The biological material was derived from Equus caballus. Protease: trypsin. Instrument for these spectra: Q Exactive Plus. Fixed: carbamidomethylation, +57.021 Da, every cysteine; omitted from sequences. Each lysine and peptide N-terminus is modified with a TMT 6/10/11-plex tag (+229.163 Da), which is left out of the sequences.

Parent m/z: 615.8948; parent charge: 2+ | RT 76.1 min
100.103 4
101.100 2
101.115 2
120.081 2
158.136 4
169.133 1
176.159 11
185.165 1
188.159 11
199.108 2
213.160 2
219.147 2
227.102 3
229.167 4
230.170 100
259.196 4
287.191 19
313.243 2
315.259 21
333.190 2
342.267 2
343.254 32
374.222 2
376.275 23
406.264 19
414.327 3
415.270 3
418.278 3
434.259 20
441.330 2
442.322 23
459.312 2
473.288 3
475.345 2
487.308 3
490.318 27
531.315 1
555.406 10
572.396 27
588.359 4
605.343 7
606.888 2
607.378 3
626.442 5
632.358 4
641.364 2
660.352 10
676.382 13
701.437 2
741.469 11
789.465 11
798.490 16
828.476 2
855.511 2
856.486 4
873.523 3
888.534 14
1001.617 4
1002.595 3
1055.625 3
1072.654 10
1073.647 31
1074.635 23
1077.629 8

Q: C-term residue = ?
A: It is lysine (K).

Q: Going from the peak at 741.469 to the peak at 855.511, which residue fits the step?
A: Spacing 114.042 -> asparagine (N), residue mass 114.043.

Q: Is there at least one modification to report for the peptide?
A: No, none.

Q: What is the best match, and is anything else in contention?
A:
1. IVLADNK, probability 0.99

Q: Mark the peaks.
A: 230.17 = intact tag | 343.25 = b_1 | 490.32 = y_2 | 442.32 = b_2 | 376.28 = y_1 | 315.26 = a_1 | 888.53 = y_6 | 676.38 = y_4 | 789.47 = y_5 | 741.47 = b_5 | 555.41 = b_3 | 605.34 = y_3 | 626.44 = b_4 | 473.29 = y_2-NH3 | 607.38 = parent-NH3²⁺ | 414.33 = a_2 | 855.51 = b_6 | 606.89 = parent-H2O²⁺